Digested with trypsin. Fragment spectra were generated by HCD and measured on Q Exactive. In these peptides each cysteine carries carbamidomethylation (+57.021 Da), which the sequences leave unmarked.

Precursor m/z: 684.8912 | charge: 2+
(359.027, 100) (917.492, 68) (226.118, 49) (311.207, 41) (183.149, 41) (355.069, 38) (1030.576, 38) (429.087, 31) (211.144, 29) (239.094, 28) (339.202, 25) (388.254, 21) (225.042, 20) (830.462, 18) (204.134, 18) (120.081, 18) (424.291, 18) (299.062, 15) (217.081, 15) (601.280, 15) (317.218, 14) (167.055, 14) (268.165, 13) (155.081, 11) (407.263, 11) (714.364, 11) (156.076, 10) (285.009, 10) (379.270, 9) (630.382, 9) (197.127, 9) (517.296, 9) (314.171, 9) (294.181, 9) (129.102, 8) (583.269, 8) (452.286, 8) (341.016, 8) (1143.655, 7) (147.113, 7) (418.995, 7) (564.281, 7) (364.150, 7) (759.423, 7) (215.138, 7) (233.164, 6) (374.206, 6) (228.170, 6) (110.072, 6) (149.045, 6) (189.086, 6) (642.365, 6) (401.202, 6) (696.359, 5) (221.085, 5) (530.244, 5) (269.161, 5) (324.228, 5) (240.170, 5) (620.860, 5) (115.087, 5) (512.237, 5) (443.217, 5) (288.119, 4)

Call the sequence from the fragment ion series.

The precursor has m/z 684.8912 and charge 2+, which gives a neutral mass of 1367.768 Da.

From a start of water plus a proton (19.018), the y ions read from the C-terminal end:
y1 147.113: +128.095 = K
y2 204.134: +57.021 = G
y3 317.218: +113.084 = L/I
y4 388.254: +71.036 = A
y5 517.296: +129.042 = E
y6 630.382: +113.086 = L/I
y7 759.423: +129.041 = E
y8 830.462: +71.039 = A
y9 917.492: +87.030 = S
y10 1030.576: +113.084 = L/I
y11 1143.655: +113.079 = L/I
MH+ exceeds the last y ion by 225.12, corresponding to a mass that would fit P + Q

b series read N-terminus first; origin at a proton (1.007):
b 226.118: +225.111 = a mass that would fit P + Q
b 339.202: +113.084 = L/I
b 452.286: +113.084 = L/I

That gives [225.111]LLSAELEALGK; these steps do not settle the rest. Read L as L or I.

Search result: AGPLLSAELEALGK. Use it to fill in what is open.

AGP accounts for the 225.111 gap (calc. 225.111).
Calculated mass 1367.766 Da; observed 1367.768 Da.

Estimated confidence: secure, 99%
Peak assignments: 129.102 y1-H2O | 147.113 y1 | 204.134 y2 | 226.118 b3 | 268.165 internal GPL | 288.119 internal SAE | 311.207 a4 | 314.171 internal AEL | 317.218 y3 | 324.228 internal PLL | 339.202 b4 | 388.254 y4 | 401.202 internal LSAE | 424.291 a5 | 452.286 b5 | 517.296 y5 | 620.860 y12++ | 630.382 y6 | 759.423 y7 | 830.462 y8 | 917.492 y9 | 1030.576 y10 | 1143.655 y11